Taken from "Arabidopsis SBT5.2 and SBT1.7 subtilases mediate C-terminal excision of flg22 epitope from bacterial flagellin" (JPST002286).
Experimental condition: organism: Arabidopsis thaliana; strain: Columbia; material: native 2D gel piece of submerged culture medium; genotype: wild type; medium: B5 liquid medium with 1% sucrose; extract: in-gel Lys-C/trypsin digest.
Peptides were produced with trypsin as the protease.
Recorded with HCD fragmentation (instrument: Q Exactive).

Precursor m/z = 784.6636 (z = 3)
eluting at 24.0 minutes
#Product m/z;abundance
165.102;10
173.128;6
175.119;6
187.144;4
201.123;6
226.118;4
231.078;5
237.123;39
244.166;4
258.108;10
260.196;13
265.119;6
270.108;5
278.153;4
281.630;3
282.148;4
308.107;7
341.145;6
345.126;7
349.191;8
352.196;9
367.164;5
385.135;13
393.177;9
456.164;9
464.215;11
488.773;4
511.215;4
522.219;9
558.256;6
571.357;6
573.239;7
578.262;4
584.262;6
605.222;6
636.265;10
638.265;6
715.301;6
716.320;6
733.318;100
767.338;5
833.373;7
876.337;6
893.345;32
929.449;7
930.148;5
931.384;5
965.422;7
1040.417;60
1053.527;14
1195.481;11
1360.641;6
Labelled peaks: 173.128 [internal SL-CO] | 201.123 [internal SL] | 237.123 [a2] | 258.108 [internal QE] | 265.119 [b2] | 270.108 [internal PGD] | 278.153 [y2] | 308.107 [internal FC(+57.02)] | 349.191 [y3] | 367.164 [y7^2] | 385.135 [internal PGDD] | 393.177 [b3] | 464.215 [y4] | 522.219 [b4] | 636.265 [y6] | 715.301 [y7-H2O] | 733.318 [y7] | 833.373 [b7-H2O] | 893.345 [y8] | 965.422 [b9] | 1040.417 [y9]
Assignment: TYQESLEGGM(+15.99)TVFC(+57.02)PGDDAMK 0.99
Modified residues: oxidation on M10 and carbamidomethylation on C14; Calculated monoisotopic mass: 2350.9756 Da; Backbone bonds with an ion: 11 of 20; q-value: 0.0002